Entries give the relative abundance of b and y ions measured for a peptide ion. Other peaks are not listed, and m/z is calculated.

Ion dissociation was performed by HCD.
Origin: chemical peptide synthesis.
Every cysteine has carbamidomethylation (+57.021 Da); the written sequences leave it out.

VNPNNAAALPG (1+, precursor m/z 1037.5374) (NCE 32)
173.092 / 117 [y2]
214.119 / 234 [b2]
286.176 / 39 [y3]
311.171 / 52 [b3]
539.257 / 999 [b5]
610.294 / 350 [b6]
681.331 / 221 [b7]
752.369 / 558 [b8]
865.453 / 234 [b9]
962.505 / 39 [b10]

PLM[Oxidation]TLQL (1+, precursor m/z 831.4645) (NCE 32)
211.144 / 300 [b2]
260.160 / 120 [y2]
358.180 / 999 [b3]
459.227 / 629 [b4]
572.311 / 260 [b5]
621.328 / 50 [y5]
700.370 / 220 [b6]

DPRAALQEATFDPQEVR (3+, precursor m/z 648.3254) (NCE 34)
175.119 / 170 [y1]
213.087 / 20 [b2]
274.187 / 100 [y2]
312.677 / 20 [b6^2]
314.674 / 140 [y5^2]
376.706 / 60 [b7^2]
403.230 / 30 [y3]
441.227 / 60 [b8^2]
476.746 / 20 [b9^2]
511.262 / 80 [b5]
531.289 / 60 [y4]
624.346 / 100 [b6]
628.341 / 999 [y5]
743.368 / 180 [y6]
752.405 / 90 [b7]
881.448 / 60 [b8]
890.437 / 140 [y7]
952.485 / 50 [b9]
991.484 / 160 [y8]
1053.532 / 20 [b10]
1062.521 / 40 [y9]
1191.564 / 20 [y10]
1200.601 / 30 [b11]

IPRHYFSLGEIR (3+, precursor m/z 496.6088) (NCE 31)
175.119 / 80 [y1]
211.144 / 20 [b2]
252.656 / 60 [b4^2]
288.203 / 360 [y2]
294.179 / 40 [y5^2]
334.187 / 220 [b5^2]
367.245 / 50 [b3]
407.722 / 150 [b6^2]
417.246 / 70 [y3]
451.238 / 280 [b7^2]
474.267 / 609 [y4]
504.304 / 430 [b4]
507.780 / 50 [b8^2]
536.290 / 40 [b9^2]
561.291 / 10 [y9^2]
587.351 / 280 [y5]
600.812 / 60 [b10^2]
639.341 / 80 [y10^2]
657.354 / 30 [b11^2]
667.367 / 200 [b5]
674.383 / 699 [y6]
687.867 / 999 [y11^2]
814.436 / 30 [b6]
821.452 / 160 [y7]
901.468 / 50 [b7]
984.515 / 20 [y8]
1121.574 / 20 [y9]

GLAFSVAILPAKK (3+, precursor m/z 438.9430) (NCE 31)
147.113 / 60 [y1]
171.113 / 539 [b2]
222.152 / 60 [y4^2]
242.150 / 120 [b3]
275.208 / 120 [y2]
278.694 / 20 [y5^2]
335.237 / 10 [y6^2]
346.245 / 40 [y3]
370.755 / 80 [y7^2]
389.218 / 10 [b4]
420.289 / 70 [y8^2]
443.298 / 999 [y4]
463.805 / 90 [y9^2]
476.250 / 50 [b5]
537.340 / 80 [y10^2]
556.382 / 380 [y5]
572.858 / 60 [y11^2]
575.319 / 10 [b6]
646.356 / 20 [b7]
669.466 / 330 [y6]
740.503 / 739 [y7]
839.571 / 190 [y8]
926.603 / 350 [y9]

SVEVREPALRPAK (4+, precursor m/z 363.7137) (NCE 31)
147.113 / 890 [y1]
187.108 / 445 [b2]
218.150 / 109 [y2]
292.698 / 76 [y5^2]
315.203 / 380 [y3]
376.742 / 445 [y7^2]
379.568 / 467 [y10^3]
422.582 / 999 [y11^3]
455.605 / 130 [y12^3]
471.304 / 250 [y4]
519.314 / 239 [y9^2]
568.849 / 803 [y10^2]
584.388 / 793 [y5]
633.370 / 836 [y11^2]
655.425 / 445 [y6]
752.478 / 206 [y7]

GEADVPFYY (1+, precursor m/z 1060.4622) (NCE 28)
187.071 / 50 [b2]
258.108 / 50 [b3]
345.145 / 360 [y2]
373.135 / 140 [b4]
472.204 / 120 [b5]
492.213 / 60 [y3]
569.257 / 10 [b6]
589.266 / 999 [y4]
688.334 / 60 [y5]
716.325 / 30 [b7]
879.388 / 50 [b8]